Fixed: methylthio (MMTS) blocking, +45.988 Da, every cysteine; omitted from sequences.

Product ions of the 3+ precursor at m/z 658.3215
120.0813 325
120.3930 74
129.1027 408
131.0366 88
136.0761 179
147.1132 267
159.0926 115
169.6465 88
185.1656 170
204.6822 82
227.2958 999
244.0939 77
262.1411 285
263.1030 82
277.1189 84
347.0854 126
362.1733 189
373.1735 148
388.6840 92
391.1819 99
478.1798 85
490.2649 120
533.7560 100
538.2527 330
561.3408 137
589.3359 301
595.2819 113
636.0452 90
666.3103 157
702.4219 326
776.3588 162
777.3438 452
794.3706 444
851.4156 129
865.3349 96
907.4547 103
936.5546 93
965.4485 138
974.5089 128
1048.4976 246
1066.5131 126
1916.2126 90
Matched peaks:
147.1132 y1+
262.1411 y2+
391.1819 y3+
538.2527 y4+
666.3103 y5+
794.3706 y6+
907.4547 y7+
490.2649 b4+
589.3359 b5+
702.4219 b6+
851.4156 b7+
965.4485 b8+
1066.5131 b9+
533.7560 b9++
129.1027 y1-H2O+
373.1735 y3-H2O+
776.3588 y6-H2O+
777.3438 y6-NH3+
388.6840 y6-H2O++
1048.4976 b9-H2O+
561.3408 a5+
263.1030 DF internal
277.1189 FE internal
362.1733 VDF internal
478.1798 LCNT internal
120.0813 F immonium
Peptide matches:
1. KVDFVLCNTIQQFEDK (0.99)
PTMs: only the fixed ones | Formula: C87H137N21O27S2 | Calculated monoisotopic mass: 1971.9434 Da | Share of listed intensity explained: 67% | Backbone bonds with an ion: 12 of 15 | Neutral mass: 1971.943 Da | Order not fixed by the main ion series: K1-F4

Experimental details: The material is from Arabidopsis thaliana. Sample details: strain: Col-0; material: seedlings, 7-day-old; extract: streptavidin pull-down of biotinylated proteins, on-bead trypsin digest. The digestion used trypsin. For these measurements the instrument was Orbitrap Exploris 480 and fragmentation was done by HCD.